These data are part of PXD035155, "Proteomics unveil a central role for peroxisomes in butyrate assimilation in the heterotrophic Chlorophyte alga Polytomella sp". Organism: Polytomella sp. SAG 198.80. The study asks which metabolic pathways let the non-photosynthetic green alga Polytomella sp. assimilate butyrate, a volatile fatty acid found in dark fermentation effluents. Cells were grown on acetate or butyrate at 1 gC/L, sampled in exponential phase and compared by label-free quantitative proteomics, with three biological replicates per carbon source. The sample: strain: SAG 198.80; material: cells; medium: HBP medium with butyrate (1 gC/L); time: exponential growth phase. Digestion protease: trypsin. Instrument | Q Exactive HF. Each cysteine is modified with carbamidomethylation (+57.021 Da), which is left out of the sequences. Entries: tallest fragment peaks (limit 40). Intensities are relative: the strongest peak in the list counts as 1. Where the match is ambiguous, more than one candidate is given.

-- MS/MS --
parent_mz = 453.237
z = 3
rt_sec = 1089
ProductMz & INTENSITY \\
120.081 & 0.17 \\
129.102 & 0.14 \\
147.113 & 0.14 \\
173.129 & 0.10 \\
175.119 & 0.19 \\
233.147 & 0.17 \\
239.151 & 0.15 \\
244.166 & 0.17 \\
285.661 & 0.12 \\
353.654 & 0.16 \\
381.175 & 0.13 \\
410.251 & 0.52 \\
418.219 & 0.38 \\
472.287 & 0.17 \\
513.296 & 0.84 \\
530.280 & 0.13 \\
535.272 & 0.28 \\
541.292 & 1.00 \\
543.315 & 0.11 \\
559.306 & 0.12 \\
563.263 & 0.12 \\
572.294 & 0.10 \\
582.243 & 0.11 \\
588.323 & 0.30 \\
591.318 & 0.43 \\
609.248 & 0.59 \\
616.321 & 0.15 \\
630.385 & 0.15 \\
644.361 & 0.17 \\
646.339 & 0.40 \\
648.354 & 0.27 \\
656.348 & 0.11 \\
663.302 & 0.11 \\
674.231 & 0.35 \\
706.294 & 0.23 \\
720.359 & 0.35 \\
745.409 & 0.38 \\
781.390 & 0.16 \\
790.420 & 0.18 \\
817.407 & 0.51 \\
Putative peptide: VRPGMPEAEMLK
Match confidence: high
Mods: none; Monoisotopic mass: 1356.6894 Da; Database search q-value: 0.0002; Precursor neutral mass: 1356.689 Da; Residues whose order the peaks leave open: V1-G4, A8-L11
What each peak is: 120.08 b2-NH3²⁺, 129.10 y1-H2O, 147.11 y1, 239.15 b2-NH3, 410.25 b4, 513.30 a5, 541.29 b5, 591.32 y5, 720.36 y6, 817.41 y7